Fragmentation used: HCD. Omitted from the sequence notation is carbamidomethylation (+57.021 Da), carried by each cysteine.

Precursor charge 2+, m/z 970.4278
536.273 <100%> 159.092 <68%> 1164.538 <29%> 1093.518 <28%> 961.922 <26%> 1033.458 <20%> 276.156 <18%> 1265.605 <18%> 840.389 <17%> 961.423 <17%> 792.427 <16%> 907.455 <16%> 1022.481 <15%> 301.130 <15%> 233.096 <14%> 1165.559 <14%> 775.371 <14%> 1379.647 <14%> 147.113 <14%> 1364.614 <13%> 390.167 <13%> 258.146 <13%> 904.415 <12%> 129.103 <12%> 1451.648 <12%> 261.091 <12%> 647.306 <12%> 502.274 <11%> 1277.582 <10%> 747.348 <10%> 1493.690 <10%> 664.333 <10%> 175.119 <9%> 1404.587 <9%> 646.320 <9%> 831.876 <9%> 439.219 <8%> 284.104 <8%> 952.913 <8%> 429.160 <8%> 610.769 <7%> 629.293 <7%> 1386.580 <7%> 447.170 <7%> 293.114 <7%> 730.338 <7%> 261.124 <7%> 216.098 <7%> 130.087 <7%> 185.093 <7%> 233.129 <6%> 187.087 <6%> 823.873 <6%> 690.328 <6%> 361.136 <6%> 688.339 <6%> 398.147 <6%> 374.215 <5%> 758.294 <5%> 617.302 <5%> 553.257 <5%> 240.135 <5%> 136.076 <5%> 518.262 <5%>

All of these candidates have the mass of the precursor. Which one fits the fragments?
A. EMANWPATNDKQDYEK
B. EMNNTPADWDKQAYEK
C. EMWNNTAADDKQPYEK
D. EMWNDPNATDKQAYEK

Answer: C
Matched ions (b and y): 5 for A, 5 for B, 18 for C and 10 for D.

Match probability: 0.99
Fragment annotation: 129.10 y1-H2O, 130.09 y1-NH3, 136.08 imm Y, 147.11 y1, 159.09 imm W, 216.10 internal NT, 233.10 a2, 233.13 internal PY-CO, 258.15 y2-H2O, 261.09 b2, 261.12 internal PY, 276.16 y2, 293.11 internal YE, 301.13 internal WN, 390.17 internal PYE, 429.16 b3-H2O, 439.22 y3, 447.17 b3, 518.26 y4-H2O, 536.27 y4, 646.32 y5-H2O, 647.31 y5-NH3, 664.33 y5, 690.33 y12²⁺, 747.35 y13²⁺, 758.29 b6-H2O, 792.43 y6, 831.88 y14-NH3²⁺, 840.39 y14²⁺, 907.46 y7, 961.42 p-H2O²⁺, 961.92 p-NH3²⁺, 1022.48 y8, 1093.52 y9, 1265.61 y11, 1379.65 y12, 1386.58 b12-H2O, 1404.59 b12, 1493.69 y13